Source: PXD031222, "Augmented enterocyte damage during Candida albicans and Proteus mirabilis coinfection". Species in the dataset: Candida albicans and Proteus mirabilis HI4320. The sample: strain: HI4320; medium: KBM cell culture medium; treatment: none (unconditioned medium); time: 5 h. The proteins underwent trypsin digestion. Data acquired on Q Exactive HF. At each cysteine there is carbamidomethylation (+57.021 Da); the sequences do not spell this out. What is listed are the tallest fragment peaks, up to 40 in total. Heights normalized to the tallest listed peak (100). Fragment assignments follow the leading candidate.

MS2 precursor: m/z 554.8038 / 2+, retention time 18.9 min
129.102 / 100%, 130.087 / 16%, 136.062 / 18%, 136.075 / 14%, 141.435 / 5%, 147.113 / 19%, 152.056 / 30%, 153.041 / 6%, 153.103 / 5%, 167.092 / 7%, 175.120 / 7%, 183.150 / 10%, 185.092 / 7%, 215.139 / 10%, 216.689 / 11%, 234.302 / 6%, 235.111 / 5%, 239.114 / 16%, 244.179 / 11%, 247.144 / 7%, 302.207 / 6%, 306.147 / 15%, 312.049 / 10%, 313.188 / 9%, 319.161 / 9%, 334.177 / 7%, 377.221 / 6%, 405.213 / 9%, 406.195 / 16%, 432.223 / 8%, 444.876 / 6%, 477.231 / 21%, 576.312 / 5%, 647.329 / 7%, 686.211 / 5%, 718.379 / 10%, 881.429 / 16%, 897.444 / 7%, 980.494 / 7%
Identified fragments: 147.113 (y1 +K), 319.161 (y3 +GD), 406.195 (y4 +S), 477.231 (y5 +A), 647.329 (y7 +AV), 718.379 (y8 +A), 881.429 (y9 +Y), 980.494 (y10 +V), 129.102 (y1-H2O), 130.087 (y1-NH3), 432.223 (y9-H2O 2+), 306.147 (int(YAA)), 313.188 (int(AAVA)), 334.177 (int(VYA)), 405.213 (int(VYAA)), 136.075 (imm. Y)
Top hit: KVYAAVASGDK - 0.99
PTMs: none | Chemical formula: C49H81N13O16 | Species: Proteus mirabilis | Observed mass: 1107.593 Da | Order not fixed by the main ion series: A5-V6, G9-D10